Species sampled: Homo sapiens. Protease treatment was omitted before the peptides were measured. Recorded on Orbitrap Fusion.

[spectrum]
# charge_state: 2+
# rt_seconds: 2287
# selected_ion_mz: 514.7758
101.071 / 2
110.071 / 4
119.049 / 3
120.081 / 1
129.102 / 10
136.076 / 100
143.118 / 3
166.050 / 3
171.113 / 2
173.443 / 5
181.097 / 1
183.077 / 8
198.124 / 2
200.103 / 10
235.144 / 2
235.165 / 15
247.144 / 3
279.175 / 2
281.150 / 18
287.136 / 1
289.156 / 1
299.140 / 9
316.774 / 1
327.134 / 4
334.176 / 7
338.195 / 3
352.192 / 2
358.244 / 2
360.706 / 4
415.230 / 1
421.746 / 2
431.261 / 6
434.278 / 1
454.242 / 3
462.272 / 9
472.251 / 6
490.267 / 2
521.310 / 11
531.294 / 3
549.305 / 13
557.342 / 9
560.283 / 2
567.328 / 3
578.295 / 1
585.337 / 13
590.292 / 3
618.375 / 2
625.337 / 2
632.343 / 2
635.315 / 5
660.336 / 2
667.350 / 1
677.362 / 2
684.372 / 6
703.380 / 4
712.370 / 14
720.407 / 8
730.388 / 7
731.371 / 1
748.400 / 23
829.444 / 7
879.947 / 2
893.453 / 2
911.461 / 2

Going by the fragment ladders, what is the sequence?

Precursor m/z 514.7758, charge 2+, neutral mass 1027.537 Da.

Here is the b series, read from the N-terminus and starting from a proton (1.007):
b2 200.103: +199.096 = perhaps A + Q (order unknown)
b3 287.136: +87.033 = S
b4 415.230: +128.094 = K
b5 472.251: +57.021 = G
b6 585.337: +113.086 = L/I
b7 748.400: +163.063 = Y
b8 911.461: +163.061 = Y
Subtract the last b ion from the whole peptide (MH+, less water): 99.07 = V

The steps fix <199.096>SKGLYYV, where a mass stands for residues that they leave open. Mass does not tell L from I, so L stands for either.

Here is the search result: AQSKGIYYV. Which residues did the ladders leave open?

199.096 Da is AQ, whose residues add up to 199.096.
Peptide mass: 1027.534 Da (calculated).

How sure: 99%
Peak identities: imm Q at 101.071, imm Y at 136.076, int. GI-CO at 143.118, int. GI at 171.113, b2-NH3 at 183.077, b2 at 200.103, y2 at 281.150, b3 at 287.136, int. YY-CO at 299.140, int. YY at 327.134, int. GIY at 334.176, b4 at 415.230, b5-H2O at 454.242, int. KGIY at 462.272, b5 at 472.251, a6 at 557.342, b6-H2O at 567.328, b6 at 585.337, a7 at 720.407, b7-H2O at 730.388, b7-NH3 at 731.371, b7 at 748.400, y7 at 829.444, b8-H2O at 893.453, b8 at 911.461